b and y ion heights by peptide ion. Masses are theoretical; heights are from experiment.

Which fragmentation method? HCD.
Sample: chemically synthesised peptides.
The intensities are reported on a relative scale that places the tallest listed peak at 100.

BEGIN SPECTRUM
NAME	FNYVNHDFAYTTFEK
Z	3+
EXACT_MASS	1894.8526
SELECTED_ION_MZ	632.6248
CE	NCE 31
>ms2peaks
147.113 ... 45 = y1
262.119 ... 100 = b2
276.155 ... 35 = y2
423.224 ... 36 = y3
425.182 ... 9 = b3
524.271 ... 47 = y4
625.319 ... 69 = y5
629.791 ... 46 = y10++
686.801 ... 52 = b11++
686.812 ... 52 = y11++
736.346 ... 32 = y12++
788.383 ... 72 = y6
817.878 ... 79 = y13++
859.420 ... 40 = y7
874.899 ... 44 = y14++
875.381 ... 62 = b14++
890.379 ... 6 = b7
1006.488 ... 41 = y8
1108.485 ... 8 = b9
1121.515 ... 43 = y9
1258.574 ... 9 = y10
1372.617 ... 6 = y11
END SPECTRUM

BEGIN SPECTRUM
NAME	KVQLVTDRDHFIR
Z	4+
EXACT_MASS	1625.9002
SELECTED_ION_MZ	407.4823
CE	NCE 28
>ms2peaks
175.119 ... 8 = y1
218.139 ... 4 = y3++
228.171 ... 1 = b2
281.824 ... 2 = y6+++
286.669 ... 3 = y4++
288.203 ... 9 = y2
335.218 ... 1 = b6++
353.849 ... 4 = y8+++
356.229 ... 8 = b3
386.872 ... 3 = y9+++
398.219 ... 1 = b10+++
422.233 ... 10 = y6++
424.567 ... 1 = y10+++
435.271 ... 10 = y3
467.253 ... 1 = y11+++
469.313 ... 17 = b4
479.746 ... 11 = y7++
500.276 ... 3 = y12+++
528.296 ... 4 = b9++
530.270 ... 100 = y8++
568.382 ... 1 = b5
572.330 ... 7 = y4
579.804 ... 27 = y9++
596.825 ... 3 = b10++
636.346 ... 21 = y10++
670.359 ... 1 = b11++
687.357 ... 1 = y5
700.376 ... 7 = y11++
1055.584 ... 1 = b9
END SPECTRUM

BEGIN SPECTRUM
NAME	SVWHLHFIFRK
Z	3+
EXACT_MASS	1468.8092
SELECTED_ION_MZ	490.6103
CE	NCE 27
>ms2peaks
147.113 ... 4 = y1
187.108 ... 12 = b2
303.214 ... 1 = y2
355.721 ... 7 = y5++
373.187 ... 1 = b3
380.698 ... 6 = b6++
424.250 ... 3 = y6++
450.282 ... 7 = y3
454.232 ... 3 = b7++
480.793 ... 6 = y7++
510.246 ... 1 = b4
510.774 ... 1 = b8++
549.322 ... 23 = y8++
563.366 ... 9 = y4
623.330 ... 2 = b5
642.362 ... 100 = y9++
691.896 ... 2 = y10++
710.435 ... 10 = y5
760.389 ... 3 = b6
847.494 ... 9 = y6
960.578 ... 8 = y7
END SPECTRUM

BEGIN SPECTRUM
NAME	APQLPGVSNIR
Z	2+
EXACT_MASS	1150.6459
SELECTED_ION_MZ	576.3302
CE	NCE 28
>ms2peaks
169.097 ... 3 = b2
175.119 ... 1 = y1
288.203 ... 1 = y2
297.156 ... 16 = b3
371.714 ... 8 = y7++
402.246 ... 1 = y3
410.240 ... 24 = b4
428.256 ... 2 = y8++
489.278 ... 3 = y4
492.285 ... 1 = y9++
507.293 ... 1 = b5
540.812 ... 15 = y10++
564.314 ... 1 = b6
588.346 ... 1 = y5
645.368 ... 4 = y6
663.382 ... 1 = b7
742.421 ... 100 = y7
855.505 ... 14 = y8
983.563 ... 7 = y9
1080.616 ... 1 = y10
END SPECTRUM

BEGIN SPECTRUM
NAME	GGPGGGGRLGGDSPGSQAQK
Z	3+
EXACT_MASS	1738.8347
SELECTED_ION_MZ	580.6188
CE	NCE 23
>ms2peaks
115.050 ... 3 = b2
147.113 ... 5 = y1
212.103 ... 12 = b3
269.124 ... 41 = b4
326.146 ... 29 = b5
358.190 ... 40 = y7++
383.167 ... 9 = b6
383.701 ... 4 = b10++
401.706 ... 8 = y8++
469.726 ... 12 = b12++
513.242 ... 34 = b13++
516.241 ... 5 = y11++
561.768 ... 6 = b14++
618.321 ... 8 = y6
679.345 ... 20 = y14++
707.855 ... 65 = y15++
715.373 ... 34 = y7
733.343 ... 5 = b18++
736.366 ... 96 = y16++
764.877 ... 100 = y17++
766.395 ... 6 = b10
797.372 ... 5 = b19++
802.405 ... 5 = y8
813.403 ... 12 = y18++
1025.476 ... 10 = b13
END SPECTRUM

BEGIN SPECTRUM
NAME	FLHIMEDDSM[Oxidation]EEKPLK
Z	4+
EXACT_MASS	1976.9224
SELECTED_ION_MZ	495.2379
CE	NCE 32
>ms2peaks
147.113 ... 41 = y1
199.613 ... 1 = b3++
243.176 ... 1 = y4++
256.155 ... 2 = b4++
260.197 ... 10 = y2
261.160 ... 2 = b2
321.675 ... 2 = b5++
326.504 ... 1 = y8+++
357.250 ... 59 = y3
386.197 ... 5 = b6++
398.219 ... 100 = b3
443.710 ... 3 = b7++
445.736 ... 12 = y7++
485.345 ... 19 = y4
489.252 ... 32 = y8++
501.223 ... 2 = b8++
511.303 ... 41 = b4
544.740 ... 2 = b9++
546.766 ... 23 = y9++
573.264 ... 12 = y14+++
604.279 ... 29 = y10++
610.959 ... 8 = y15+++
611.280 ... 10 = b15+++
614.387 ... 15 = y5
642.343 ... 17 = b5
668.800 ... 17 = y11++
734.321 ... 8 = y12++
743.430 ... 26 = y6
771.386 ... 6 = b6
790.863 ... 7 = y13++
859.392 ... 1 = y14++
886.413 ... 3 = b7
890.465 ... 5 = y7
977.497 ... 3 = y8
1001.440 ... 2 = b8
1088.472 ... 1 = b9
1092.524 ... 1 = y9
1207.551 ... 2 = y10
1336.594 ... 1 = y11
END SPECTRUM

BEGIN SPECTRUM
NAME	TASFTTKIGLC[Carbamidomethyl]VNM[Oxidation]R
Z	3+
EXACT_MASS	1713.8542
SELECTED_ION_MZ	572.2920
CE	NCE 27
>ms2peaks
173.092 ... 37 = b2
175.119 ... 10 = y1
260.124 ... 5 = b3
348.152 ... 3 = y5++
436.197 ... 6 = y3
489.747 ... 2 = y8++
535.266 ... 10 = y4
553.794 ... 5 = y9++
604.318 ... 16 = y10++
654.842 ... 48 = y11++
695.296 ... 9 = y5
728.376 ... 29 = y12++
771.892 ... 100 = y13++
807.411 ... 7 = y14++
865.402 ... 21 = y7
907.488 ... 2 = b9
978.486 ... 9 = y8
1106.581 ... 2 = y9
END SPECTRUM

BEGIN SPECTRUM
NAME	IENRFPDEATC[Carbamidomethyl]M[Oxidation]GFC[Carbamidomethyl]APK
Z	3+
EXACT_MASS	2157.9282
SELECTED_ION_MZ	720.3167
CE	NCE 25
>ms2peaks
147.113 ... 21 = y1
243.134 ... 29 = b2
244.166 ... 76 = y2
315.203 ... 35 = y3
413.683 ... 9 = y7++
475.233 ... 21 = y4
493.698 ... 62 = y8++
501.238 ... 28 = b8++
513.278 ... 7 = b4
536.757 ... 55 = b9++
544.222 ... 88 = y9++
579.741 ... 22 = y10++
587.280 ... 37 = b10++
622.302 ... 18 = y5
660.346 ... 41 = b5
667.296 ... 21 = b11++
679.323 ... 93 = y6
740.813 ... 14 = b12++
750.302 ... 23 = y13++
769.324 ... 7 = b13++
826.359 ... 82 = y7
842.858 ... 16 = b14++
872.426 ... 33 = b7
922.874 ... 9 = b15++
958.392 ... 24 = b16++
958.908 ... 80 = y16++
986.389 ... 100 = y8
1001.469 ... 48 = b8
1023.429 ... 46 = y17++
1072.506 ... 69 = b9
1087.437 ... 64 = y9
1158.474 ... 21 = y10
1173.553 ... 37 = b10
1333.584 ... 6 = b11
END SPECTRUM

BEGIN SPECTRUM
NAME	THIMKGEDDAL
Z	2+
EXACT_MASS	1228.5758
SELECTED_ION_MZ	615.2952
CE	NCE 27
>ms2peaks
132.102 ... 17 = y1
203.139 ... 10 = y2
239.114 ... 100 = b2
352.198 ... 36 = b3
456.716 ... 28 = b8++
483.238 ... 17 = b4
514.229 ... 43 = b9++
549.748 ... 58 = b10++
564.771 ... 29 = y10++
878.392 ... 50 = y8
912.424 ... 19 = b8
991.477 ... 90 = y9
1027.451 ... 19 = b9
1098.488 ... 27 = b10
END SPECTRUM

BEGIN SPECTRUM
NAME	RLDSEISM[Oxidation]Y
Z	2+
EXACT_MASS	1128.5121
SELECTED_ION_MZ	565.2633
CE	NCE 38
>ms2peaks
182.081 ... 11 = y1
270.192 ... 2 = b2
301.151 ... 1 = b5++
329.117 ... 9 = y2
385.219 ... 17 = b3
401.209 ... 2 = b7++
416.149 ... 2 = y3
472.251 ... 10 = b4
474.726 ... 1 = b8++
601.294 ... 100 = b5
714.378 ... 23 = b6
801.410 ... 19 = b7
948.445 ... 3 = b8
END SPECTRUM

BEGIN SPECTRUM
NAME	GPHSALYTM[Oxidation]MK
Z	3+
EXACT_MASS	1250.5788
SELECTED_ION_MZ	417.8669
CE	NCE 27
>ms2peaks
147.113 ... 23 = y1
155.081 ... 6 = b2
263.622 ... 5 = y4++
278.153 ... 16 = y2
282.150 ... 5 = b6++
292.140 ... 7 = b3
345.153 ... 16 = y5++
425.189 ... 20 = y3
450.210 ... 25 = b5
526.236 ... 100 = y4
563.294 ... 50 = b6
689.300 ... 63 = y5
END SPECTRUM

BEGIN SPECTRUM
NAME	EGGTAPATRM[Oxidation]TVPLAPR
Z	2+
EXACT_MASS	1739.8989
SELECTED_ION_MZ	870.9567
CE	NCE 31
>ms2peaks
175.119 ... 39 = y1
272.172 ... 41 = y2
416.178 ... 13 = b5
553.346 ... 63 = y5
652.414 ... 43 = y6
806.435 ... 100 = y16++
1188.568 ... 20 = b12
1469.742 ... 15 = b15
END SPECTRUM